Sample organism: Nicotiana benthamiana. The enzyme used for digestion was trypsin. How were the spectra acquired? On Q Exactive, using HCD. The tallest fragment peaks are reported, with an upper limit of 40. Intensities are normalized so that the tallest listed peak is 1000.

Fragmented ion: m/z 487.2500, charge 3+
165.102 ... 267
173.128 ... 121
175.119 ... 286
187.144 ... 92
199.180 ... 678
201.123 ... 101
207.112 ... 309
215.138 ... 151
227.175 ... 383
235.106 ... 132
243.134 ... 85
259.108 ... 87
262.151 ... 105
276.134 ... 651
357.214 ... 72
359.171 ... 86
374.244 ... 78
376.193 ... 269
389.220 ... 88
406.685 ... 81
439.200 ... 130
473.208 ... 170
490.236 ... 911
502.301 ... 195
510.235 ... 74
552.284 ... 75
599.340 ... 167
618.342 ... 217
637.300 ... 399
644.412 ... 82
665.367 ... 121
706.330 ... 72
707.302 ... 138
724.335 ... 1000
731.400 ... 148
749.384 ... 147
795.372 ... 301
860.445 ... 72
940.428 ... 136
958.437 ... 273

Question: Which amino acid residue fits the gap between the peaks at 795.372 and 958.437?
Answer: For a gap of 163.065, the match is tyrosine (Y), with residue mass 163.063.

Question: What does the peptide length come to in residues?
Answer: Its length is 12 residues.

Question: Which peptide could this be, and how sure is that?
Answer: LIFQYASFNNSR, 99%

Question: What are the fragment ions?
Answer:
ion	m/z
y1	175.119
y2	262.151
y3	376.193
y4	490.236
y5	637.300
y6	724.335
y7	795.372
y8	958.437
b2	227.175
b3	374.244
b4	502.301
b5	665.367
y3-NH3	359.171
y4-NH3	473.208
y6-H2O	706.330
y8-H2O	940.428
a2	199.180
YA-CO internal	207.112
YA internal	235.106
FQ internal	276.134
IFQ internal	389.220
FQY internal	439.200
FQYA internal	510.235
IFQY internal	552.284

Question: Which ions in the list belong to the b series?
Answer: b2, b3, b4 and b5.

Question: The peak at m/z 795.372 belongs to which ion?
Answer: mz=795.372; ion=y7; description=the last 7 residues (ASFNNSR), charge 1+

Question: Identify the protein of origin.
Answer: Photosystem II protein D1 (psbA, Q3C1G3, Nicotiana sylvestris), residues 258 to 269; number of other genes with the same peptide: 1.

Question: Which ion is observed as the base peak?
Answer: The peak at m/z 724.335 is y6: the last 6 residues (SFNNSR), charge 1+.